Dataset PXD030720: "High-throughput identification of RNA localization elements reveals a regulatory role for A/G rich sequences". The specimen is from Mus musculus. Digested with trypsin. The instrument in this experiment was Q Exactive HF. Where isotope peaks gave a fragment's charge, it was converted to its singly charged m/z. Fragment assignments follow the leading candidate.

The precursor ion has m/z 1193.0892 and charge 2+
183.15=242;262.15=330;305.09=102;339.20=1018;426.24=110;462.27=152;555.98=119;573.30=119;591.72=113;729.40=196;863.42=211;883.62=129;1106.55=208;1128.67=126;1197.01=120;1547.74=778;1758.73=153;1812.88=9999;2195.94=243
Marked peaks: y18 at 1812.88 | int(PLQ) at 339.20 | y15 at 1547.74 | y2 at 262.15 | y7 at 863.42 | b5 at 573.30 | int(SPLQ) at 426.24
Match: FSPLQPPAPSGSPSATPLEFDSR
How sure: weak, 60%
Observed mass: 2384.164 Da